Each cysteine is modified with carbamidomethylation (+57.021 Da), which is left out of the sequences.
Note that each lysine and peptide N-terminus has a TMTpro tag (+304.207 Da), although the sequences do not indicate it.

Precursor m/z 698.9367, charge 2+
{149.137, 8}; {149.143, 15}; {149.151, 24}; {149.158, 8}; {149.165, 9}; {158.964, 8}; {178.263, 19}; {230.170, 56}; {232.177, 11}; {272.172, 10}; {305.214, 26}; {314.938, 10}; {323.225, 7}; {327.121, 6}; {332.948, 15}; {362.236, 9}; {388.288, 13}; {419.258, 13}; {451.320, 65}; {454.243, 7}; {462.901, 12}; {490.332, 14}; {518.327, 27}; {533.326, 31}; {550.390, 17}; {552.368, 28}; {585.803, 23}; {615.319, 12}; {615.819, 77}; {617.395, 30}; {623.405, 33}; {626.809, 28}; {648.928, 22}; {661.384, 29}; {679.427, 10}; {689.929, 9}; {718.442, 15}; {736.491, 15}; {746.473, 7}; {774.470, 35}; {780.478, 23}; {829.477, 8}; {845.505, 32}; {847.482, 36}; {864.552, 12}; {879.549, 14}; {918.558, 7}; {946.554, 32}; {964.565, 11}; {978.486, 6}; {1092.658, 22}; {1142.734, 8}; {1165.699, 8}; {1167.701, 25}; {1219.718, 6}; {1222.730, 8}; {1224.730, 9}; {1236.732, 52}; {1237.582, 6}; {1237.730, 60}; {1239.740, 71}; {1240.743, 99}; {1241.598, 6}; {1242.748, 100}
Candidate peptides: {"GGVVTEVK": "high"}
Chemical formula: C50[13C]14H111N11[15N]4O18
Mass error: +0.4 ppm
Intensity explained: 24%
Bond coverage: 7 of 7
Neutral mass: 1395.859 Da
Order taken from the database: none
Ions assigned: y1 (451.320); b6 (847.482); b7 (946.554); b4 (617.395); b3 (518.327); cleaved tag (305.214); y4 (780.478); y2 (550.390); b5 (718.442); y5 (879.549); a3 (490.332); b2 (419.258); y3 (679.427); precursor-H2O++ (689.929); b1 (362.236); b6-H2O (829.477); a7 (918.558)

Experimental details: The analysed material came from Mus musculus. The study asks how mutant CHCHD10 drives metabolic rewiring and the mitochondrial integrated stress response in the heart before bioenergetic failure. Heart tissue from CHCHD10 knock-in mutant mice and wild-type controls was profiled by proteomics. Recorded for this sample: material: heart. Protease: trypsin. Measured on Orbitrap Fusion Lumos (HCD).